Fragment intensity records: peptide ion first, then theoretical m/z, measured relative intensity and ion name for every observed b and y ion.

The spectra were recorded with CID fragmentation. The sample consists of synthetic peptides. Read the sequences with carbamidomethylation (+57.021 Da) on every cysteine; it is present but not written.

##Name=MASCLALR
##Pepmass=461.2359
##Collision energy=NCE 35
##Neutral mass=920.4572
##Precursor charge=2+
mass | intensity | label
----- | ----- | -----
175.12 | 217 | y1
203.08 | 239 | b2
236.67 | 1 | y4++
288.20 | 127 | y2
290.12 | 54 | b3
316.68 | 16 | y5++
359.24 | 207 | y3
360.20 | 188 | y6++
395.72 | 29 | y7++
450.15 | 48 | b4
472.32 | 178 | y4
563.23 | 64 | b5
632.35 | 160 | y5
634.27 | 78 | b6
719.39 | 999 | y6
747.35 | 49 | b7
790.42 | 252 | y7

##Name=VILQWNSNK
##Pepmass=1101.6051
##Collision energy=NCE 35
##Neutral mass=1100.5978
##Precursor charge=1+
mass | intensity | label
----- | ----- | -----
326.24 | 32 | b3
348.19 | 44 | y3
454.30 | 135 | b4
462.23 | 358 | y4
640.38 | 287 | b5
648.31 | 999 | y5
754.42 | 196 | b6
776.37 | 387 | y6
841.46 | 149 | b7
889.45 | 950 | y7
955.50 | 112 | b8
1002.54 | 46 | y8

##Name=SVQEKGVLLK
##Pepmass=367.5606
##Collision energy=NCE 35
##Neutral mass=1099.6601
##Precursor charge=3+
mass | intensity | label
----- | ----- | -----
147.11 | 15 | y1
187.11 | 157 | b2
187.14 | 157 | y3++
236.68 | 4 | y4++
260.20 | 14 | y2
265.19 | 3 | y5++
286.66 | 10 | b5++
315.17 | 12 | b3
329.24 | 21 | y6++
373.28 | 35 | y3
393.76 | 53 | y7++
421.24 | 5 | b8++
444.21 | 8 | b4
457.79 | 999 | y8++
472.35 | 8 | y4
477.78 | 7 | b9++
507.32 | 61 | y9++
529.37 | 22 | y5
572.30 | 4 | b5
629.33 | 6 | b6
657.47 | 3 | y6
728.39 | 4 | b7
786.51 | 1 | y7
841.48 | 3 | b8

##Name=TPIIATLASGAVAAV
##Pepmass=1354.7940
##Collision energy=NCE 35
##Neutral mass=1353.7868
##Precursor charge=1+
mass | intensity | label
----- | ----- | -----
425.28 | 3 | b4
487.29 | 1 | y6
496.31 | 10 | b5
597.36 | 5 | b6
645.36 | 1 | y8
710.44 | 15 | b7
758.44 | 4 | y9
781.48 | 45 | b8
859.49 | 1 | y10
868.51 | 24 | b9
925.54 | 33 | b10
930.53 | 3 | y11
996.57 | 329 | b11
1043.61 | 11 | y12
1095.64 | 716 | b12
1166.68 | 643 | b13
1237.72 | 999 | b14

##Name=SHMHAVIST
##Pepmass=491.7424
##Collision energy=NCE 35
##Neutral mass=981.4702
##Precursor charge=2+
mass | intensity | label
----- | ----- | -----
207.10 | 242 | y2
225.10 | 35 | b2
247.10 | 1 | b4++
282.62 | 7 | b5++
314.18 | 6 | y6++
320.18 | 65 | y3
332.16 | 73 | b6++
356.14 | 20 | b3
379.70 | 16 | y7++
388.70 | 370 | b7++
419.25 | 42 | y4
432.21 | 999 | b8++
448.23 | 62 | y8++
493.20 | 1 | b4
564.23 | 46 | b5
627.35 | 11 | y6
663.30 | 381 | b6
758.39 | 42 | y7
776.39 | 615 | b7
863.42 | 78 | b8
895.45 | 1 | y8

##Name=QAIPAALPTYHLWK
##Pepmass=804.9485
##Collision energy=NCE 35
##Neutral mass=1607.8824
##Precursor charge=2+
mass | intensity | label
----- | ----- | -----
313.19 | 238 | b3
333.19 | 33 | y2
410.24 | 22 | b4
446.28 | 40 | y3
481.28 | 32 | b5
529.30 | 13 | y8++
552.31 | 89 | b6
564.81 | 23 | y9++
582.31 | 19 | b11++
583.34 | 40 | y4
600.33 | 28 | y10++
648.86 | 492 | y11++
665.40 | 117 | b7
705.40 | 172 | y12++
731.90 | 85 | b13++
746.40 | 91 | y5
762.45 | 168 | b8
847.45 | 17 | y6
863.50 | 26 | b9
944.50 | 606 | y7
1026.56 | 18 | b10
1057.58 | 159 | y8
1128.62 | 73 | y9
1163.62 | 7 | b11
1199.66 | 31 | y10
1276.70 | 15 | b12
1296.71 | 999 | y11
1409.79 | 23 | y12
1462.78 | 29 | b13
1480.83 | 7 | y13

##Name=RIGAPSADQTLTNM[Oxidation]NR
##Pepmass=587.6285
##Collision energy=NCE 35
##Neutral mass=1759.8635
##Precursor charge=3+
mass | intensity | label
----- | ----- | -----
175.12 | 52 | y1
218.60 | 82 | y3++
248.16 | 19 | b5++
270.19 | 76 | b2
289.16 | 82 | y2
291.67 | 16 | b6++
326.15 | 200 | y5++
327.19 | 72 | b7++
327.21 | 72 | b3
382.69 | 146 | y6++
398.25 | 136 | b4
433.21 | 85 | y7++
436.20 | 178 | y3
448.73 | 213 | b9++
495.30 | 233 | b5
497.24 | 109 | y8++
499.26 | 540 | b10++
550.24 | 562 | y4
554.76 | 117 | y9++
555.80 | 999 | b11++
582.34 | 22 | b6
590.27 | 13 | y10++
606.32 | 540 | b12++
651.29 | 723 | y5
653.37 | 127 | b7
663.34 | 362 | b13++
682.32 | 87 | y12++
717.84 | 86 | y13++
736.86 | 240 | b14++
746.35 | 101 | y14++
764.37 | 420 | y6
768.40 | 110 | b8
793.88 | 190 | b15++
865.42 | 124 | y7
896.46 | 92 | b9
993.48 | 36 | y8
997.51 | 82 | b10
1108.51 | 6 | y9
1110.59 | 43 | b11
1211.64 | 7 | b12

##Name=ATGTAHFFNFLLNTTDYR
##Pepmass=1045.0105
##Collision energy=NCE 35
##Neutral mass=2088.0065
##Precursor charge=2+
mass | intensity | label
----- | ----- | -----
331.16 | 6 | b4
338.18 | 480 | y2
402.20 | 13 | b5
453.21 | 26 | y3
539.26 | 160 | b6
554.26 | 53 | y4
604.30 | 6 | b11++
628.82 | 3 | y10++
655.30 | 161 | y5
686.33 | 356 | b7
702.35 | 1 | y11++
717.86 | 12 | b13++
769.35 | 502 | y6
833.39 | 213 | b8
844.41 | 499 | y13++
876.42 | 11 | b16++
879.93 | 151 | y14++
882.43 | 537 | y7
930.46 | 133 | y15++
947.44 | 186 | b9
957.95 | 6 | b17++
958.97 | 303 | y16++
995.52 | 390 | y8
1009.49 | 52 | y17++
1094.51 | 216 | b10
1142.58 | 335 | y9
1207.59 | 348 | b11
1256.63 | 552 | y10
1320.67 | 340 | b12
1403.70 | 999 | y11
1434.72 | 147 | b13
1535.76 | 53 | b14
1550.76 | 677 | y12
1636.81 | 26 | b15
1687.82 | 216 | y13
1751.84 | 643 | b16
1758.86 | 36 | y14
1914.90 | 72 | b17
1916.93 | 5 | y16